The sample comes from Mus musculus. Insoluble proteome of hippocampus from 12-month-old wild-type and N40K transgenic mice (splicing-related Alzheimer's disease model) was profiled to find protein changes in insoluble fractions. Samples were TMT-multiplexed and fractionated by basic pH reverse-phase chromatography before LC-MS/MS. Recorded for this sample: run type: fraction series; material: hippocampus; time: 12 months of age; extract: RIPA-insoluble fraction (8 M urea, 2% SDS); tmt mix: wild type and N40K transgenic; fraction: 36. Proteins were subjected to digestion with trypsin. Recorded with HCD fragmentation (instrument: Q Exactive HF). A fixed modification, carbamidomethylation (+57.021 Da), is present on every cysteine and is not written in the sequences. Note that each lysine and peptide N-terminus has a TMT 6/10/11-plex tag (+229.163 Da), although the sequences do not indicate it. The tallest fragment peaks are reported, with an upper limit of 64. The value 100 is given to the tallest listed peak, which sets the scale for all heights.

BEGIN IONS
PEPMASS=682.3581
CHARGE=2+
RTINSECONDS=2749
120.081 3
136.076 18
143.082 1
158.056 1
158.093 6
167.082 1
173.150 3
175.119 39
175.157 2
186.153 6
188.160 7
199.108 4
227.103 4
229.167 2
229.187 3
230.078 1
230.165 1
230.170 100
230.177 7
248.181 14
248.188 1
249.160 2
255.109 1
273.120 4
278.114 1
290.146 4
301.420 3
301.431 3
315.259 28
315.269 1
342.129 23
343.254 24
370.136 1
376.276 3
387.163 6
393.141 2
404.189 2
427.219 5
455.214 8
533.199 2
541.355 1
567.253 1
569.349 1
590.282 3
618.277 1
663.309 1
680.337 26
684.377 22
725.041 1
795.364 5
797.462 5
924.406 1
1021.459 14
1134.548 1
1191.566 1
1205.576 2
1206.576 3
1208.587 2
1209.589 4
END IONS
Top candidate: LPEDLYNDR 99%
Chemical formula: C57[13C]4H95N14[15N]O20
Source protein: Cytochrome b-c1 complex subunit 7 (Uqcrb, Q9D855)
Protein positions: 51-59
Protein's organism: Mus musculus
Measured neutral mass: 1362.702 Da
Stretches of unproven order: none
Fragment assignments: 175.119 (y1), 290.146 (y2), 404.189 (y3), 567.253 (y4), 680.337 (y5), 795.364 (y6), 924.406 (y7), 1021.459 (y8), 343.254 (b1), 569.349 (b3), 684.377 (b4), 797.462 (b5), 158.093 (y1-NH3), 273.120 (y2-NH3), 387.163 (y3-NH3), 663.309 (y5-NH3), 315.259 (a1), 541.355 (a3), 199.108 (internal-PE-CO), 227.103 (internal-PE), 230.078 (internal-ND), 278.114 (internal-YN), 342.129 (internal-PED), 393.141 (internal-YND), 455.214 (internal-PEDL), 618.277 (internal-PEDLY), 136.076 (imm. Y), 230.170 (cleaved tag)